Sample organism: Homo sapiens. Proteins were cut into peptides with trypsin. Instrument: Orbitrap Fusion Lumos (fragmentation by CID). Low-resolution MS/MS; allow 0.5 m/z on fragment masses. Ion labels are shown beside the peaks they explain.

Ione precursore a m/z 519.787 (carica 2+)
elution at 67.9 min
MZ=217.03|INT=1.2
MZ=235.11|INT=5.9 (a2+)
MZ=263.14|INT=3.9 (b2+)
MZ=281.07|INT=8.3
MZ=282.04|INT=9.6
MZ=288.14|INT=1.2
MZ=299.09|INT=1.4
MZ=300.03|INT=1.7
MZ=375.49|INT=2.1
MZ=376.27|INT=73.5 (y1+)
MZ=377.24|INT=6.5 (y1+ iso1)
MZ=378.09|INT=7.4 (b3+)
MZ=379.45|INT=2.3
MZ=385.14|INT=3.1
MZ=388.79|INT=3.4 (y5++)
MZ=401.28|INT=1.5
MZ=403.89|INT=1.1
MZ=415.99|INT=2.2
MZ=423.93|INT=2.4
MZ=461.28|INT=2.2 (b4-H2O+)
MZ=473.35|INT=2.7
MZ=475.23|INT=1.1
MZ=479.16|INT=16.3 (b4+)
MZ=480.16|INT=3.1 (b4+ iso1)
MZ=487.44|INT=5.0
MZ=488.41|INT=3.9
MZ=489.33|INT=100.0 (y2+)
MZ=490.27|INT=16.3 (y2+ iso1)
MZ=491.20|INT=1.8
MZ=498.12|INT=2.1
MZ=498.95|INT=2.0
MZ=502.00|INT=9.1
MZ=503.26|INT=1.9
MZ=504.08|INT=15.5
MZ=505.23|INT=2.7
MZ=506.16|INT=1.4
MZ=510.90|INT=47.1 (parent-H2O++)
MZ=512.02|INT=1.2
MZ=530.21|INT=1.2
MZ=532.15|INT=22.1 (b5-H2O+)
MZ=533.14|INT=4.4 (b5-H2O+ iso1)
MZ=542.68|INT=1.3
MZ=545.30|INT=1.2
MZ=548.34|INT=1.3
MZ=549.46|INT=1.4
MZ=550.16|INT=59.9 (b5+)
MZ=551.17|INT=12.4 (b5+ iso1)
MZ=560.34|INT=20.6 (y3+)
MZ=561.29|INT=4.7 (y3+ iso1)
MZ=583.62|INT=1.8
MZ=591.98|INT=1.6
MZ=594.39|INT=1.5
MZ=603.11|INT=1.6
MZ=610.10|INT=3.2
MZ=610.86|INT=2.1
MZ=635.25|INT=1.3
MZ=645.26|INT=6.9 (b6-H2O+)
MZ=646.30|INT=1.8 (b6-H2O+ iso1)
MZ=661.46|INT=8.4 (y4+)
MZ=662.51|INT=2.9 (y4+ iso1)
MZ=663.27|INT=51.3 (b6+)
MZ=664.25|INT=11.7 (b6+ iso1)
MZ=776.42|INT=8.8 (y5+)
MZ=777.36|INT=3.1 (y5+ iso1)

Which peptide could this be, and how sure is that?
DFDTALK(tmt) - near certain

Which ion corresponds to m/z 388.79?
You are looking at y5++ at m/z 388.79, which corresponds to the last 5 residues (DTALK), charge 2+.

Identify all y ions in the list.
y1, y2, y3, y4 and y5.

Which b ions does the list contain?
b2, b3, b4, b5 and b6.

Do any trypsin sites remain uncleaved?
No site was missed.